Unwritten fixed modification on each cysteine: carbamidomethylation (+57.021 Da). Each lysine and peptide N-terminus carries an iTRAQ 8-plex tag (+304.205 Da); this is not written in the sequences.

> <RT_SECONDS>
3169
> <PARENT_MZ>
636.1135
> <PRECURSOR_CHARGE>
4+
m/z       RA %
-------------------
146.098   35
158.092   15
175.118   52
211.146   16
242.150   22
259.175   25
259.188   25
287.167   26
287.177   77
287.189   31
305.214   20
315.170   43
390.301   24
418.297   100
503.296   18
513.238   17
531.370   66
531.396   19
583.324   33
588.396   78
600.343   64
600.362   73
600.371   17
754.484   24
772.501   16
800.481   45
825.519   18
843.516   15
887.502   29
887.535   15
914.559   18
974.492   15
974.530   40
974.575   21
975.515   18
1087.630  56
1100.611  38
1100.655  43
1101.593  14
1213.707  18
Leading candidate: LLGPSAAADILQLSSSLPLQSR
Assignment confidence: near certain
Modified residues: only the fixed ones; Formula: C105[13C]7H193N30[15N]O35; Calculated monoisotopic mass: 2540.4481 Da; Explained intensity: 52%; Bond coverage: 13 of 21; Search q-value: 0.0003; Source protein: HECT-type E3 ubiquitin transferase (HUWE1, A0ABI7WBH8); Observed mass: 2540.425 Da; Stretches of unproven order: L2-G3, P4-S5, A8-D9, L11-Q12, S15-L17, L19-S21
What each peak is: y1-17 = 158.092; y1 = 175.118; internal-LQ = 242.150; cleaved tag = 305.214; a1 = 390.301; b1 = 418.297; y4 = 503.296; y5-17 = 583.324; b3 = 588.396; y5 = 600.343; b5-18 = 754.484; b5 = 772.501; b6-18 = 825.519; b6 = 843.516; y8 = 887.502; b7 = 914.559; y9 = 974.530; y10 = 1087.630; b9 = 1100.611; b10 = 1213.707

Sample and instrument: Taxon: Felis catus. Digestion enzyme: trypsin. Analysis was carried out on TripleTOF 5600.